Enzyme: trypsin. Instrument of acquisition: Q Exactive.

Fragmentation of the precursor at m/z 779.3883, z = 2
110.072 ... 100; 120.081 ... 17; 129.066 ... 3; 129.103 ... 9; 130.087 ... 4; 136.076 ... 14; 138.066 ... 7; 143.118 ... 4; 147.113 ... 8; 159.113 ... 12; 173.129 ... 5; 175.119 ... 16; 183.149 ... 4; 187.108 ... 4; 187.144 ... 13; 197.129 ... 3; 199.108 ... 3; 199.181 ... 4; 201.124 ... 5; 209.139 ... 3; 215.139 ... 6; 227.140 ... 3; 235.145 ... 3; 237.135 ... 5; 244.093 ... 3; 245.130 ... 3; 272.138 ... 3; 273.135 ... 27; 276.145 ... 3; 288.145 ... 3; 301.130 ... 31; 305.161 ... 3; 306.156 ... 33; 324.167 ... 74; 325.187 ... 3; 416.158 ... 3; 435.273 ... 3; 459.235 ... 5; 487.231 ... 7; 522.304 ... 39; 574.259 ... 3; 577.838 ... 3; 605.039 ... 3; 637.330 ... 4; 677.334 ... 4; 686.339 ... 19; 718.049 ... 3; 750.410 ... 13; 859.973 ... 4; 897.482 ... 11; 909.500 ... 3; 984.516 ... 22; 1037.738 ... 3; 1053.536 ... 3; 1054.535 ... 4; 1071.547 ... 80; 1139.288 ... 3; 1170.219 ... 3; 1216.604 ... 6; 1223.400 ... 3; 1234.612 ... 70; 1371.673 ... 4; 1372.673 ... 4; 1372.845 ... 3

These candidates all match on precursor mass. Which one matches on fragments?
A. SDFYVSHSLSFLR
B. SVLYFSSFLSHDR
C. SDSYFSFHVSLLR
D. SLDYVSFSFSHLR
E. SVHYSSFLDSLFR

Option E, SVHYSSFLDSLFR. Series b and y, matched ions: 3 for A, 4 for B, 1 for C, 2 for D and 15 for E.

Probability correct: 99%
Annotated peaks:
110.07: immonium H
120.08: immonium F
136.08: immonium Y
159.11: a2
173.13: internal-SL-CO
175.12: y1
187.11: b2
201.12: internal-SL
209.14: internal-VH-CO
237.14: internal-VH
273.14: internal-HY-CO
301.13: internal-HY
305.16: y2-NH3
306.16: b3-H2O
324.17: b3
435.27: y3
459.24: a4
487.23: b4
522.30: y4
574.26: b5
637.33: y5
677.33: y11-H2O²⁺
686.34: y11²⁺
750.41: y6
897.48: y7
984.52: y8
1053.54: y9-H2O
1054.54: y9-H2O M+1
1071.55: y9
1216.60: y10-H2O
1234.61: y10
1371.67: y11
1372.67: y11 M+1